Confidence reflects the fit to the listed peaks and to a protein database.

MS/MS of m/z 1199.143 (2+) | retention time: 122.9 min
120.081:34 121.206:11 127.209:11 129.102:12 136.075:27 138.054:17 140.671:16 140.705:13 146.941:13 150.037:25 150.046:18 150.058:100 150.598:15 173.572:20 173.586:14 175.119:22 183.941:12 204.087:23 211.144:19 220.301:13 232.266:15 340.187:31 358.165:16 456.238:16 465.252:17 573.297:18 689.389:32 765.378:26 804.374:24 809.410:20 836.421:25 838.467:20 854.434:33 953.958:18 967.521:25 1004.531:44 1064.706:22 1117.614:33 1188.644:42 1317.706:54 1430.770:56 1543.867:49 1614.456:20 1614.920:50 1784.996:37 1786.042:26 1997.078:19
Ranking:
#1 EGSPLEGLALLEALSEVVQSVEK	probable, 90%
Mods: none
Monoisotopic mass: 2396.2686 Da
Intensity explained: 48%
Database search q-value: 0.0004
Protein's organism: Mus musculus
Neutral mass: 2396.271 Da
Order not fixed by the main ion series: E1-E6, G7-L8, S15-V17, V18-K23
Explained peaks:
120.081 34 unknown
121.206 11 unknown
127.209 11 unknown
129.102 12 y1-H2O
136.075 27 unknown
138.054 17 unknown
140.671 16 unknown
140.705 13 unknown
146.941 13 unknown
150.037 25 unknown
150.046 18 unknown
150.058 100 unknown
150.598 15 unknown
173.572 20 unknown
173.586 14 unknown
175.119 22 unknown
183.941 12 unknown
204.087 23 unknown
211.144 19 internal-PL
220.301 13 unknown
232.266 15 unknown
340.187 31 internal-PLE
358.165 16 unknown
456.238 16 unknown
465.252 17 unknown
573.297 18 y5-NH3
689.389 32 y6
765.378 26 b8-H2O
804.374 24 unknown
809.410 20 unknown
836.421 25 b9-H2O
838.467 20 unknown
854.434 33 b9
953.958 18 unknown
967.521 25 b10
1004.531 44 y9
1064.706 22 unknown
1117.614 33 y10
1188.644 42 y11
1317.706 54 y12
1430.770 56 y13
1543.867 49 y14
1614.456 20 unknown
1614.920 50 y15
1784.996 37 y17
1786.042 26 unknown
1997.078 19 unknown

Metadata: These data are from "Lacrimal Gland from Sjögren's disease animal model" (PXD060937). The sample originates from Mus musculus. Recorded for this sample: material: lacrimal gland; strain: NOR/LtJ (NOD-derived); health: Sjögren's disease model (dry eye); time: 38 weeks of age; extract: urea lysate, S-Trap tryptic digest. The enzyme used for digestion was trypsin. Instrument: Orbitrap Fusion ETD (fragmentation by HCD).